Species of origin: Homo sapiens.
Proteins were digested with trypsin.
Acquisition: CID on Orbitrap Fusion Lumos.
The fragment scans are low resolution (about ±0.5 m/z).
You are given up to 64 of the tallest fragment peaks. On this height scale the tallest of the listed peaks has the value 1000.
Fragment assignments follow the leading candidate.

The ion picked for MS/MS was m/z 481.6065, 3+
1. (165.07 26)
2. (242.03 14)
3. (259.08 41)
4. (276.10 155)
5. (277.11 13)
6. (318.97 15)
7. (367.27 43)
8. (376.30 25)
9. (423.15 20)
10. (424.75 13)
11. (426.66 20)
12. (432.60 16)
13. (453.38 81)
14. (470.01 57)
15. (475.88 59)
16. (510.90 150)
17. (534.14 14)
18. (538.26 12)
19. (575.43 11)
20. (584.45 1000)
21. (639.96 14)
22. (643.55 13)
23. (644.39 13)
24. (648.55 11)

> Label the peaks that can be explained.
m/z 376.30: y1
m/z 367.27: y2²⁺
m/z 453.38: y4²⁺
m/z 510.90: y5²⁺
m/z 584.45: y6²⁺
m/z 276.10: b2
m/z 423.15: b3
m/z 259.08: b2-NH3
m/z 475.88: precursor-H2O³⁺

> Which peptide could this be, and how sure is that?
FQFDGDK(tmt)K(tmt) - 99%

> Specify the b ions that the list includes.
b2 and b3.

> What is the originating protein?
6-phosphogluconate dehydrogenase, decarboxylating (PGD, P52209), residues 310 to 317.

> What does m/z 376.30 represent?
The peak at m/z 376.30 comes from y1, that is, the last residue (K), charge 1+.